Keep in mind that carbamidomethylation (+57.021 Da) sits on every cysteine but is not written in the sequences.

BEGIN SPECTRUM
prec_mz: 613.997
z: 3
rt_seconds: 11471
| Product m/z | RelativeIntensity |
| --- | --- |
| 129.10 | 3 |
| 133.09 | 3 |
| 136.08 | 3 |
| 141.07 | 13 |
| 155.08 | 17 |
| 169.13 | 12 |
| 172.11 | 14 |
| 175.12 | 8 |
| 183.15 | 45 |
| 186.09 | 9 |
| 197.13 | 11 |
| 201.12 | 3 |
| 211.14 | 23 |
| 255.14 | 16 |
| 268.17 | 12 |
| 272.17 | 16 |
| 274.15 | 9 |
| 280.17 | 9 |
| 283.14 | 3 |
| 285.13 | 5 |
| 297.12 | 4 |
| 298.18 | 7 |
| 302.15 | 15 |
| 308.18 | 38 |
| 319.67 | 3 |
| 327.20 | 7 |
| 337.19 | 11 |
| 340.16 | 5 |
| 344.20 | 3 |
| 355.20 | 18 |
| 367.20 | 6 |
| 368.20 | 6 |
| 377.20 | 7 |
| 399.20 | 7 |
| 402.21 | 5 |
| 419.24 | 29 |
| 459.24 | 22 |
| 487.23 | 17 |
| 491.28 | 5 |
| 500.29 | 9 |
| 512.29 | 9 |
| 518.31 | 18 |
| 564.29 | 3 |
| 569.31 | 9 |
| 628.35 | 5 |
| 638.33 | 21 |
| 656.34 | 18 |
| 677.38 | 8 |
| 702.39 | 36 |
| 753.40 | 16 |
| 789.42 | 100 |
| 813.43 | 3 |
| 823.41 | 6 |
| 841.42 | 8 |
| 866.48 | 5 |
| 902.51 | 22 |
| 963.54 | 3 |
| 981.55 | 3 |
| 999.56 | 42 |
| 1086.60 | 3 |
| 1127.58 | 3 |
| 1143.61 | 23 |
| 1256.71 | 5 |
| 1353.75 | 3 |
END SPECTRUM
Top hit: GGAPGFPLGSPLSSPVFPR (prob. 0.99)
Elemental formula: C86H130N22O23
Monoisotopic mass: 1838.9679 Da
Explained intensity: 79%
From protein: Desmin (DES, P17661)
Position in protein: 19-37
Organism: Homo sapiens
Stretches of unproven order: G1-A3
Ion assignments:
PG internal 155.08
PV-28 internal 169.13
y(1) 175.12
PL-28 internal 183.15
b(3) 186.09
PV internal 197.13
LS internal 201.12
PL internal 211.14
y(2)-17 255.14
PLG internal 268.17
y(2) 272.17
SPL-18 internal 280.17
b(4) 283.14
SPL internal 298.18
PGF internal 302.15
y(5)^2 308.18
b(5) 340.16
PVF internal 344.20
PLGS internal 355.20
PGFP internal 399.20
y(3)-17 402.21
y(3) 419.24
a(6) 459.24
b(6) 487.23
y(9)-18^2 491.28
y(9)^2 500.29
PGFPL internal 512.29
y(4) 518.31
y(13)^2 677.38
y(6) 702.39
y(7) 789.42
a(10) 813.43
b(10)-18 823.41
b(10) 841.42
y(8) 902.51
y(9)-18 981.55
y(9) 999.56
y(10) 1086.60
y(11) 1143.61
y(12) 1256.71
y(13) 1353.75

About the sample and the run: Species: Homo sapiens. Spectra were acquired by HCD fragmentation.